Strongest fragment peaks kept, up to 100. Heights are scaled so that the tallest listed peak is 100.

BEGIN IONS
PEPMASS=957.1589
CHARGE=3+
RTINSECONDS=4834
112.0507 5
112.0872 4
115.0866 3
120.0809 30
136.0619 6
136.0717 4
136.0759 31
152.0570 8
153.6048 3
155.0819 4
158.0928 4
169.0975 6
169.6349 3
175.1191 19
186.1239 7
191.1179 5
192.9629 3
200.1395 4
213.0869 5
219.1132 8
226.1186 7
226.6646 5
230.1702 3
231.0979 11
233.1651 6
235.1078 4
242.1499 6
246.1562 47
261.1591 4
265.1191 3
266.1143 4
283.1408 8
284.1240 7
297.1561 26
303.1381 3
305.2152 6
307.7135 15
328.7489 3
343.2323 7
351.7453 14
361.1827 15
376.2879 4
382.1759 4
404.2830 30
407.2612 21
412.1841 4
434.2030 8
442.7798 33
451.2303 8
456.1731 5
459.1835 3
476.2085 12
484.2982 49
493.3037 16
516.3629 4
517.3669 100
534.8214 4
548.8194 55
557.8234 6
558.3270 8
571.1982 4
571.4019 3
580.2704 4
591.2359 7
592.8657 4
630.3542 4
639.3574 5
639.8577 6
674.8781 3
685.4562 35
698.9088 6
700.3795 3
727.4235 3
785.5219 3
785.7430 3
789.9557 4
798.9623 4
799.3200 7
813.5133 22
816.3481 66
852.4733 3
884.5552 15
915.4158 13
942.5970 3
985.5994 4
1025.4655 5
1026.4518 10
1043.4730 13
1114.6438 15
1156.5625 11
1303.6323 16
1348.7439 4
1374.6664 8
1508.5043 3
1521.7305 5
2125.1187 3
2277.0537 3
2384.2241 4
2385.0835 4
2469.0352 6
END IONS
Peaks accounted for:
- 517.37: b(2)
- 816.35: y(7)
- 246.16: y(2)
- 685.46: b(4)
- 136.08: imm(Y)
- 120.08: imm(F)
- 404.28: b(1)
- 297.16: PAQ internal
- 813.51: b(5)
- 175.12: y(1)
- 1303.63: y(11)
- 361.18: y(3)
- 884.56: b(6)
- 1114.64: b(8)
- 915.42: y(8)
- 1043.47: y(9)
- 476.21: y(4)
- 1156.56: y(10)
- 231.10: TE internal
- 1026.45: y(9)-NH3
- 219.11: AF internal
- 1374.67: y(12)
- 799.32: y(7)-NH3
- 591.24: y(5)
- 226.12: PQ internal
- 305.22: whole tag
- 233.17: FI-CO internal
- 242.15: IQ internal
- 169.10: PA internal
- 1025.47: y(9)-H2O
- 213.09: TE-H2O internal
- 456.17: PQDD internal
- 191.12: AF-CO internal
- 1521.73: y(13)
- 1348.74: b(10)
- 985.60: b(7)
- 158.09: y(1)-NH3
- 261.16: FI internal
- 235.11: YA internal
- 376.29: a(1)
- 382.18: YAF internal
- 112.09: imm(R-NH3)
- 571.20: PQDDD internal
- 785.52: a(5)
- 459.18: y(4)-NH3
Best match: [TMTpro]-VLPAQATEYAFAFIQVPQDDDAR (0.99)
Elemental formula: C124[13C]7H198N30[15N]2O40 | Theoretical neutral mass: 2868.4619 Da | Error: -2.4 ppm | Explained intensity: 61% | Cleavages seen: 19 of 22 | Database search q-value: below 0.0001 | Protein's organism: Homo sapiens

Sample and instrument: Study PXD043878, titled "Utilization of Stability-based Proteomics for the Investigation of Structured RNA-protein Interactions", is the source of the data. Sample: Homo sapiens. The sample: strain: LNCaP; material: nuclear lysate. Cleaved with trypsin. Run on Orbitrap Exploris 480, fragmented with HCD.